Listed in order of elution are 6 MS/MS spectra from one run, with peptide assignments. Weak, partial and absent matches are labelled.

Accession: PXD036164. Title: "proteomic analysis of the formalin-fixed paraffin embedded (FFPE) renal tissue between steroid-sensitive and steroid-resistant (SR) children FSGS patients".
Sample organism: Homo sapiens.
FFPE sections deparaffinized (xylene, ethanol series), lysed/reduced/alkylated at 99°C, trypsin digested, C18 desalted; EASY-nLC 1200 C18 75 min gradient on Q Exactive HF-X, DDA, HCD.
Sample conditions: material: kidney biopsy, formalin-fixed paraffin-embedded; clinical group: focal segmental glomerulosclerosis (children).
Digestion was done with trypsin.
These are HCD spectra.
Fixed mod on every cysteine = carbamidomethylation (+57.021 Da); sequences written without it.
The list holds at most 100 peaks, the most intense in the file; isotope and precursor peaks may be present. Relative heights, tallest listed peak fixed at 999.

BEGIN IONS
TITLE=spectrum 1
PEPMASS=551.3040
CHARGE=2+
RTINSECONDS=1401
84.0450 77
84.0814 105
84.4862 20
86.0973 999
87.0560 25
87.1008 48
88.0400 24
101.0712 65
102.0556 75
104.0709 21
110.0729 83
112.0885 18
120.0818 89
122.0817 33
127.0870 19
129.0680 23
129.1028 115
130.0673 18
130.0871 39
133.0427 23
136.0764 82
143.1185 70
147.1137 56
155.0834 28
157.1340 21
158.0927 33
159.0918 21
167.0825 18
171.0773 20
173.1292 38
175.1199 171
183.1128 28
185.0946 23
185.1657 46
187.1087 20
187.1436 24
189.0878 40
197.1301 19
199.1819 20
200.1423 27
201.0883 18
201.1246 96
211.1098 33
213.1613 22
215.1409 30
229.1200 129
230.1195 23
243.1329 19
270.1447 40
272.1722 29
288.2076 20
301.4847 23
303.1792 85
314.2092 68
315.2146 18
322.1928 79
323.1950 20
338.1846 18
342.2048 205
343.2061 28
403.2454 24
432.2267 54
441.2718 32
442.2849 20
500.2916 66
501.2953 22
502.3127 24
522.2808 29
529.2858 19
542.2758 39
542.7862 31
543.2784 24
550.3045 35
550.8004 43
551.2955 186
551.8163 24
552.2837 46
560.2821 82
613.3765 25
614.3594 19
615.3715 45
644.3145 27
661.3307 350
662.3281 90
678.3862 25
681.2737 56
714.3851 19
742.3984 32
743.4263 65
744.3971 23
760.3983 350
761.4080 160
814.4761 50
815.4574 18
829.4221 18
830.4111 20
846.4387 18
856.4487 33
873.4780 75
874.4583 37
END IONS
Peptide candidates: {"[Formyl]-TVIVTQEQR": "80%", "anything else": "20%"}
Annotated peaks:
m/z 175.1199: y1 +R
m/z 303.1792: y2 +Q
m/z 432.2267: y3 +E
m/z 560.2821: y4 +Q
m/z 661.3307: y5 +T
m/z 760.3983: y6 +V
m/z 873.4780: y7 +I
m/z 229.1200: b2 +[Formyl]-TV
m/z 342.2048: b3 +I
m/z 441.2718: b4 +V
m/z 158.0927: y1-NH3
m/z 542.2758: y4-H2O
m/z 211.1098: b2-H2O
m/z 102.0556: a1
m/z 201.1246: a2
m/z 314.2092: a3
m/z 542.7862: precursor-NH3++
m/z 185.1657: internal VI-CO
m/z 213.1613: internal VI
m/z 84.0450: imm(E-H2O)
m/z 86.0973: imm(L/I)
m/z 101.0712: imm(Q)
m/z 112.0885: imm(R-NH3)
m/z 87.1008: imm(L/I) isotope
m/z 315.2146: a3 isotope
m/z 343.2061: b3 isotope
m/z 543.2784: y4-H2O isotope
m/z 662.3281: y5 isotope
m/z 761.4080: y6 isotope

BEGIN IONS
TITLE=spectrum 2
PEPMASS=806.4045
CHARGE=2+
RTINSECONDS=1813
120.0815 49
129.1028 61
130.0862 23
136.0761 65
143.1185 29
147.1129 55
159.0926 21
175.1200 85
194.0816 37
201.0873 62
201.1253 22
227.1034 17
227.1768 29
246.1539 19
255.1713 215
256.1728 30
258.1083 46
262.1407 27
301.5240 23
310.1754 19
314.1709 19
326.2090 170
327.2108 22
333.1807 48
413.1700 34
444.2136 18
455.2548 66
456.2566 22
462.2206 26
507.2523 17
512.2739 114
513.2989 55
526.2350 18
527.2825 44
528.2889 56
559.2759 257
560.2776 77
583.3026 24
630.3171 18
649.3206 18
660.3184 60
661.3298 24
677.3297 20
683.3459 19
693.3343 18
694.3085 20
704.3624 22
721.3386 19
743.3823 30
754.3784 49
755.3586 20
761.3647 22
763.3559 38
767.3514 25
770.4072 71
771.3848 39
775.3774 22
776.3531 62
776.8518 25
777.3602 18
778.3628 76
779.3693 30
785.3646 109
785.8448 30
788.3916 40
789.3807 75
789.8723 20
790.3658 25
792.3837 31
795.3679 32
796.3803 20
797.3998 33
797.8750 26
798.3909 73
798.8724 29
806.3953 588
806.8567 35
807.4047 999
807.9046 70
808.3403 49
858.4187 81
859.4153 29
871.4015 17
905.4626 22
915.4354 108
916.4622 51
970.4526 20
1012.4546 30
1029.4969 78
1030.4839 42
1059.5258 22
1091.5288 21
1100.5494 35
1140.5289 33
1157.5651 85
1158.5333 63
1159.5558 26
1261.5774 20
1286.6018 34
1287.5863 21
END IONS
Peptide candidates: {"[Formyl]-IIAEGANGPTTPEADK": "90%"}
Annotated peaks:
m/z 147.1129: y1 +K
m/z 262.1407: y2 +D
m/z 333.1807: y3 +A
m/z 462.2206: y4 +E
m/z 559.2759: y5 +P
m/z 660.3184: y6 +T
m/z 761.3647: y7 +T
m/z 858.4187: y8 +P
m/z 915.4354: y9 +G
m/z 1029.4969: y10 +N
m/z 1157.5651: y12 +GA
m/z 1286.6018: y13 +E
m/z 255.1713: b2 +[Formyl]-II
m/z 326.2090: b3 +A
m/z 455.2548: b4 +E
m/z 512.2739: b5 +G
m/z 583.3026: b6 +A
m/z 754.3784: b8 +NG
m/z 129.1028: y1-H2O
m/z 130.0862: y1-NH3
m/z 444.2136: y4-H2O
m/z 1012.4546: y10-NH3
m/z 1140.5289: y12-NH3
m/z 227.1768: a2
m/z 797.3998: precursor-H2O++
m/z 797.8750: precursor-NH3++
m/z 806.3953: precursor++
m/z 201.0873: internal AE
m/z 227.1034: internal PE
m/z 258.1083: internal AEG
m/z 314.1709: internal IAE
m/z 413.1700: internal PEAD
m/z 256.1728: b2 isotope
m/z 327.2108: b3 isotope
m/z 456.2566: b4 isotope
m/z 560.2776: y5 isotope
m/z 859.4153: y8 isotope

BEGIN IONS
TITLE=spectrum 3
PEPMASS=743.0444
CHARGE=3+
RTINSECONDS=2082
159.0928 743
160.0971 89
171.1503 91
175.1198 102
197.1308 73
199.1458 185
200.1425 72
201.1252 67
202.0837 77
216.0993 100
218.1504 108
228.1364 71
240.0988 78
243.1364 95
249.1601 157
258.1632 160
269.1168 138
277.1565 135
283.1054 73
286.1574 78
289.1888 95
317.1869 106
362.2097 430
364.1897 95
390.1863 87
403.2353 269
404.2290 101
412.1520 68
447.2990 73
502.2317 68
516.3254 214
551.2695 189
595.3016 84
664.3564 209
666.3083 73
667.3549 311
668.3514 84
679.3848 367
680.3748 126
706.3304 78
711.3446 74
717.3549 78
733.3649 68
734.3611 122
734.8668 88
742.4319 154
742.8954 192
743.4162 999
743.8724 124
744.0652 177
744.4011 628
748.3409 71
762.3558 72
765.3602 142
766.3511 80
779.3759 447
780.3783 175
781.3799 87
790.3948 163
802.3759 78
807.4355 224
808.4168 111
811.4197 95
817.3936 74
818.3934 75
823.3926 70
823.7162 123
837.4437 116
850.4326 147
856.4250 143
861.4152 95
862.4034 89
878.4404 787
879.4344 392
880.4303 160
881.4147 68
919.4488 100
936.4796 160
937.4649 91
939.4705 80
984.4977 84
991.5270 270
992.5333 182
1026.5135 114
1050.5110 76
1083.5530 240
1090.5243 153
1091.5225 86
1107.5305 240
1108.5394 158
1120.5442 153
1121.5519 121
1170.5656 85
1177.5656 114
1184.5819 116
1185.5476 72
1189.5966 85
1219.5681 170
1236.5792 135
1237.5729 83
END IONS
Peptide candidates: no confident match

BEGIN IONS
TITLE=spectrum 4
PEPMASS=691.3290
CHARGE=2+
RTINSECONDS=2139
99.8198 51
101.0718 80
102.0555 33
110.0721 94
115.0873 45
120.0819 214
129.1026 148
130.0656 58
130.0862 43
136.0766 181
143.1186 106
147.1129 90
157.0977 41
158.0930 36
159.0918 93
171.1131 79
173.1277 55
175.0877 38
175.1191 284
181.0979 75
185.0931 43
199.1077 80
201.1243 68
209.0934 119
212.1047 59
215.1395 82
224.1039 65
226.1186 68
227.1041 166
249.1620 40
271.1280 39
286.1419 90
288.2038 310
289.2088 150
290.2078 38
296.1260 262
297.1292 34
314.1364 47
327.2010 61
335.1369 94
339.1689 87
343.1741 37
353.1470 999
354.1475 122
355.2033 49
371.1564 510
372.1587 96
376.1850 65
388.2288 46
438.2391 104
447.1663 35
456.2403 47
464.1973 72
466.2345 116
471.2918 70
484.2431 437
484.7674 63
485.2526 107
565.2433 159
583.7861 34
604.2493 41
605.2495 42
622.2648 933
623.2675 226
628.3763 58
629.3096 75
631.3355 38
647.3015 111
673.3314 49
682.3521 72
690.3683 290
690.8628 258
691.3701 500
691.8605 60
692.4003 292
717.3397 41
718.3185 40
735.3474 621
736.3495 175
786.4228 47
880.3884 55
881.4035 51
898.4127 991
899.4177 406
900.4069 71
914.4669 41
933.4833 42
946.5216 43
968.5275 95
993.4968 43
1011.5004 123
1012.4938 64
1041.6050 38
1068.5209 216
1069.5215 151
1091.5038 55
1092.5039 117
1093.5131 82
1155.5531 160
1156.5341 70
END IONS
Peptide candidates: {"[Formyl]-TPSGLYLGTCER": "90%"}
Annotated peaks:
m/z 175.1191: y1 +R
m/z 464.1973: y3 +CE
m/z 565.2433: y4 +T
m/z 622.2648: y5 +G
m/z 735.3474: y6 +L
m/z 898.4127: y7 +Y
m/z 1011.5004: y8 +L
m/z 1068.5209: y9 +G
m/z 1155.5531: y10 +S
m/z 227.1041: b2 +[Formyl]-TP
m/z 314.1364: b3 +S
m/z 371.1564: b4 +G
m/z 484.2431: b5 +L
m/z 647.3015: b6 +Y
m/z 158.0930: y1-NH3
m/z 447.1663: y3-NH3
m/z 604.2493: y5-H2O
m/z 717.3397: y6-H2O
m/z 718.3185: y6-NH3
m/z 993.4968: y8-H2O
m/z 209.0934: b2-H2O
m/z 296.1260: b3-H2O
m/z 353.1470: b4-H2O
m/z 466.2345: b5-H2O
m/z 102.0555: a1
m/z 199.1077: a2
m/z 286.1419: a3
m/z 143.1186: internal GL-CO
m/z 157.0977: internal PS-CO
m/z 171.1131: internal GL
m/z 185.0931: internal PS
m/z 136.0766: imm(Y)
m/z 297.1292: b3-H2O isotope
m/z 354.1475: b4-H2O isotope
m/z 372.1587: b4 isotope
m/z 623.2675: y5 isotope
m/z 736.3495: y6 isotope
m/z 899.4177: y7 isotope
m/z 1069.5215: y9 isotope

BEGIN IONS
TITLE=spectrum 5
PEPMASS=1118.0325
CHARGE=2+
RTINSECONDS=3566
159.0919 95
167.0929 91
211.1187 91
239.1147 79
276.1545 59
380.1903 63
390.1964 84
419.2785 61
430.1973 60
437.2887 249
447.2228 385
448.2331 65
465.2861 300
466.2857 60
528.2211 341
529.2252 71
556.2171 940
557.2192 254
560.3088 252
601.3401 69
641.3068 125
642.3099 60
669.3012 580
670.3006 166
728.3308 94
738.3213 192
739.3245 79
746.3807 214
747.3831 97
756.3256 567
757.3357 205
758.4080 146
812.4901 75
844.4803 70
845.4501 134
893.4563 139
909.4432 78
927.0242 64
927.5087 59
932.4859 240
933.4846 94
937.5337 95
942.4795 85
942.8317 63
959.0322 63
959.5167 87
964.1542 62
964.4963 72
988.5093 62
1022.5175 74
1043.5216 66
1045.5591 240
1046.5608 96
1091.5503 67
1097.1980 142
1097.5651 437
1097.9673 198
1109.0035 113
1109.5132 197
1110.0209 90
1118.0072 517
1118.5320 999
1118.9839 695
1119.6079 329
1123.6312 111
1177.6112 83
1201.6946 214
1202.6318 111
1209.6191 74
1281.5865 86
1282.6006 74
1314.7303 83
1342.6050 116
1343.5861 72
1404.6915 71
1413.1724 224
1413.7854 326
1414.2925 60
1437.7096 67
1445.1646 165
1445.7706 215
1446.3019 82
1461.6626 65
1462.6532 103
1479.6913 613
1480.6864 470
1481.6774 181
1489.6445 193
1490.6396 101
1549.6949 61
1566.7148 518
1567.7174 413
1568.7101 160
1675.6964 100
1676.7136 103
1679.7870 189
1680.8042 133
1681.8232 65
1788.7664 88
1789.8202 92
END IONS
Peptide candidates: {"[Formyl]-EGFGHLSPTGTTEFWLGNEK": "80%", "anything else": "20%"}
Annotated peaks:
m/z 276.1545: y2 +EK
m/z 390.1964: y3 +N
m/z 447.2228: y4 +G
m/z 560.3088: y5 +L
m/z 746.3807: y6 +W
m/z 893.4563: y7 +F
m/z 1281.5865: y11
m/z 641.3068: y11++
m/z 1479.6913: y13 +PT
m/z 1566.7148: y14 +S
m/z 556.2171: b5
m/z 669.3012: b6 +L
m/z 756.3256: b7 +S
m/z 1342.6050: b13
m/z 1489.6445: b14 +F
m/z 430.1973: y4-NH3
m/z 1462.6532: y13-NH3
m/z 1549.6949: y14-NH3
m/z 738.3213: b7-H2O
m/z 528.2211: a5
m/z 728.3308: a7
m/z 1461.6626: a14
m/z 1109.0035: precursor-H2O++
m/z 1109.5132: precursor-NH3++
m/z 159.0919: imm(W)
m/z 529.2252: a5 isotope
m/z 557.2192: b5 isotope
m/z 670.3006: b6 isotope
m/z 739.3245: b7-H2O isotope
m/z 747.3831: y6 isotope
m/z 757.3357: b7 isotope
m/z 1110.0209: precursor-NH3++ isotope
m/z 1282.6006: y11 isotope
m/z 1480.6864: y13 isotope
m/z 1481.6774: y13 2nd isotope
m/z 1490.6396: b14 isotope
m/z 1567.7174: y14 isotope
m/z 1568.7101: y14 2nd isotope

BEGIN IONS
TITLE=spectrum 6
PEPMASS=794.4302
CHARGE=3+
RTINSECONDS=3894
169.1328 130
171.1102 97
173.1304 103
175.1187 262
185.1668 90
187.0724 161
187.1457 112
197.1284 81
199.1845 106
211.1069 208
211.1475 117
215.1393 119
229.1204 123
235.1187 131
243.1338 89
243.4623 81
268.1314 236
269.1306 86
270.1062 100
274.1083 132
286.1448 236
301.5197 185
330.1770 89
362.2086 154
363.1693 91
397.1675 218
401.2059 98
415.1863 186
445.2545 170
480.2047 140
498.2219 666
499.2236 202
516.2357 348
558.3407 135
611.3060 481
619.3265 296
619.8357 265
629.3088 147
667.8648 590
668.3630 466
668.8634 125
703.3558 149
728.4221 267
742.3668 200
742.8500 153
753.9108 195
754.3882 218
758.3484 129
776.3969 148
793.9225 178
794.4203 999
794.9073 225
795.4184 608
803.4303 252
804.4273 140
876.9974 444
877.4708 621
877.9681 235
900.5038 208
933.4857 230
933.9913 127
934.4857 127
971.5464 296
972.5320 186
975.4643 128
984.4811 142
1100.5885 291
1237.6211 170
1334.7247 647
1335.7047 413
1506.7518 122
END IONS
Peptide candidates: {"[Formyl]-ISGETIFVTAPHEATAGIIGVNR": "90%"}
Annotated peaks:
m/z 175.1187: y1 +R
m/z 445.2545: y4 +GVN
m/z 558.3407: y5 +I
m/z 971.5464: y10
m/z 1100.5885: y11 +E
m/z 619.3265: y12++ +H
m/z 1334.7247: y13 +P
m/z 667.8648: y13++
m/z 753.9108: y15++ +TA
m/z 803.4303: y16++ +V
m/z 229.1204: b2 +[Formyl]-IS
m/z 286.1448: b3 +G
m/z 415.1863: b4 +E
m/z 516.2357: b5 +T
m/z 629.3088: b6 +I
m/z 776.3969: b7 +F
m/z 211.1069: b2-H2O
m/z 268.1314: b3-H2O
m/z 397.1675: b4-H2O
m/z 498.2219: b5-H2O
m/z 611.3060: b6-H2O
m/z 794.4203: precursor+++
m/z 187.0724: internal GE
m/z 187.1457: internal TI-CO
m/z 197.1284: internal TI-H2O
m/z 215.1393: internal TI
m/z 235.1187: internal PH
m/z 362.2086: internal TIF
m/z 401.2059: internal GETI
m/z 499.2236: b5-H2O isotope
m/z 668.3630: y13++ isotope
m/z 668.8634: y13++ 2nd isotope